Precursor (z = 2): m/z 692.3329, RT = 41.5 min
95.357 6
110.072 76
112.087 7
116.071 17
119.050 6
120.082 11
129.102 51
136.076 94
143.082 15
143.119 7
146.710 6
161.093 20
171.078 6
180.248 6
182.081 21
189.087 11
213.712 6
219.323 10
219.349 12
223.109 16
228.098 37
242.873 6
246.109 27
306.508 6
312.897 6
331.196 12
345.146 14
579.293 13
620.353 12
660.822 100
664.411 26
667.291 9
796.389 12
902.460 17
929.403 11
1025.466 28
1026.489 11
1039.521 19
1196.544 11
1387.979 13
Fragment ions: y1 at 182.081 | y2 at 345.146 | y5 at 667.291 | y8 at 1025.466 | b2 at 189.087 | b3 at 246.109 | b9 at 902.460 | b10 at 1039.521 | b2-H2O at 171.078 | b3-H2O at 228.098 | a2 at 161.093 | Imm-H at 110.072 | Imm-Y at 136.076
Proposed sequence: STGLTEKANHYY
ID confidence: 0.99
PTMs: none
Precursor error: +3.3 ppm
Matched intensity: 48%
Cleavages seen: 7 of 11
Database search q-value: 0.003
Protein: Integrator complex subunit 11 (INTS11, Q5TA45)
Location: 268-279
Protein's organism: Homo sapiens
Observed mass: 1382.651 Da
Order not shown by the fragments: S1-T2, T5-K7, A8-N9

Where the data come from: The specimen is from Homo sapiens. Experimental condition: extract: MHC class I immunoprecipitated peptides. The analysis was done without digesting the sample with a protease. The instrument in this experiment was orbitrap.